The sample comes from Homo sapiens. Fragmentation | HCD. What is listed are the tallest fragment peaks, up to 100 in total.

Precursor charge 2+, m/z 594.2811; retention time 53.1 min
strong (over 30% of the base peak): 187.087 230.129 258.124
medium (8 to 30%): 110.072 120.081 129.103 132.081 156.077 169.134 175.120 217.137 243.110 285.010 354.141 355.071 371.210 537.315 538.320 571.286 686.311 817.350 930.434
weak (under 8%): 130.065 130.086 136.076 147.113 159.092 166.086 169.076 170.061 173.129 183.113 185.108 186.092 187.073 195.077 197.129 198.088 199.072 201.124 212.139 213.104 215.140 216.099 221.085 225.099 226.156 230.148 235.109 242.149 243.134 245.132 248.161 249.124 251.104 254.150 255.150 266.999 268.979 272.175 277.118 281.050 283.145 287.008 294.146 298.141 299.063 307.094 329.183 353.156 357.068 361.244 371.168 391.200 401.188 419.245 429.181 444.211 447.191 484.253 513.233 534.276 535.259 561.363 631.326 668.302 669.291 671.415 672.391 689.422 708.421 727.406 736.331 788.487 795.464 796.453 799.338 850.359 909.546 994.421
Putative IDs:
* AWLMN(+0.98)SIQSH | 0.99
Mods: deamidation on N5
Monoisotopic mass: 1186.5441 Da
Explained intensity: 49%
Backbone bonds with an ion: 8 of 9
Protein match: Nuclear RNA export factor 2 (NXF2, Q9GZY0)
Location: 138-147
Species: Homo sapiens
Order taken from the database: A1-W2
Explained peaks:
- 110.072: imm H
- 156.077: y1
- 159.092: imm W
- 173.129: int. SI-CO
- 183.113: int. SI-H2O
- 198.088: int. QS-H2O
- 201.124: int. SI
- 216.099: int. QS
- 217.137: int. LM-CO
- 225.099: y2-H2O
- 230.129: a2
- 242.149: int. IQ
- 243.110: y2
- 245.132: int. LM
- 258.124: b2
- 329.183: int. SIQ
- 353.156: y3-H2O
- 354.141: y3-NH3
- 371.168: y3
- 371.210: b3
- 444.211: int. N(+0.98)SIQ
- 447.191: int. LMN(+0.98)S
- 484.253: y4
- 571.286: y5
- 668.302: y6-H2O
- 669.291: y6-NH3
- 686.311: y6
- 799.338: y7-H2O
- 817.350: y7
- 930.434: y8